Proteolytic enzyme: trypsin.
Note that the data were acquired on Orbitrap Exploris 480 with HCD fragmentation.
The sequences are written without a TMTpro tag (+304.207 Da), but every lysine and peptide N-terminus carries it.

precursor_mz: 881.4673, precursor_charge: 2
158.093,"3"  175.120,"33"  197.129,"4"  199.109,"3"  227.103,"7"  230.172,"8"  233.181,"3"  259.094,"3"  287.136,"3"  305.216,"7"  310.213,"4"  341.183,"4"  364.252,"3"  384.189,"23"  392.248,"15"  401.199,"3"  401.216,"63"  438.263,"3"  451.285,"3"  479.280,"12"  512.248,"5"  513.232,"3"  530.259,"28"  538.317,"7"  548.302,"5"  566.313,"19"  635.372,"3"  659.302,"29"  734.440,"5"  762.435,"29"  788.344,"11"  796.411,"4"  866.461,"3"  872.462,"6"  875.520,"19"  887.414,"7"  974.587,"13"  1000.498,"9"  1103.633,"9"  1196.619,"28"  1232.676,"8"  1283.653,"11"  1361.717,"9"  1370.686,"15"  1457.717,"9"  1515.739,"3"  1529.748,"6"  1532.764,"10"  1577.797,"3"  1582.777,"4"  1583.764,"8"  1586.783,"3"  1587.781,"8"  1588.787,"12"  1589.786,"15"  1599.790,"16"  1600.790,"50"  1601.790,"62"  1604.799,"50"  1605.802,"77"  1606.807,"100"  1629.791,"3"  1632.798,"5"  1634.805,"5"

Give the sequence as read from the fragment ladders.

The neutral mass of the precursor (m/z 881.4673, 2+) is 1760.920 Da.

y ions in order from the C-terminus, measured from water plus a proton (19.018):
y1 175.120: +156.102 = R
y3 401.216: +226.096 = possibly E + P (order not shown)
y4 530.259: +129.043 = E
y5 659.302: +129.043 = E
y6 788.344: +129.042 = E
y7 887.414: +99.070 = V
y8 1000.498: +113.084 = L/I
y10 1196.619: +196.121 = possibly P + V (order not shown)
y11 1283.653: +87.034 = S
y12 1370.686: +87.033 = S
From the final y ion to the whole peptide (MH+): 391.24 = S with the terminal +304.21

We read the b series from the N-terminus, starting from a proton (1.007):
b1 392.248: +391.241 = S with the terminal +304.21
b2 479.280: +87.032 = S
b3 566.313: +87.033 = S
b5 762.435: +196.122 = possibly P + V (order not shown)
b6 875.520: +113.085 = L/I
b7 974.587: +99.067 = V
b8 1103.633: +129.046 = E
b9 1232.676: +129.043 = E
b10 1361.717: +129.041 = E
Subtracting water and the last b ion from MH+: 382.20 = unidentified residues

What the steps support is SSS<196.122>LVEEE<226.096>R; they leave the rest open. L stands for leucine or isoleucine, which have the same mass.

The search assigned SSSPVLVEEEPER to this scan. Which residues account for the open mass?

196.122 = PV (calculated 196.121)
226.096 = PE (calculated 226.095)
The peptide's calculated mass is 1760.912 Da.

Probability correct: 0.99
Labelled peaks: 401.216 [y3], 175.120 [y1], 762.435 [b5], 659.302 [y5], 530.259 [y4], 1196.619 [y10], 384.189 [y3-NH3], 875.520 [b6], 566.313 [b3], 392.248 [b1], 1370.686 [y12], 974.587 [b7], 479.280 [b2], 1283.653 [y11], 788.344 [y6], 1000.498 [y8], 1103.633 [b8], 1361.717 [b10], 1232.676 [b9], 538.317 [a3], 227.103 [internal EP], 887.414 [y7], 305.216 [cleaved tag], 872.462 [parent-H2O^2+], 548.302 [b3-H2O], 512.248 [y4-H2O], 734.440 [a5], 310.213 [internal PVL], 197.129 [internal PV], 259.094 [internal EE], 364.252 [a1], 287.136 [y2-NH3], 158.093 [y1-NH3], 513.232 [y4-NH3], 451.285 [a2], 199.109 [internal EP-CO]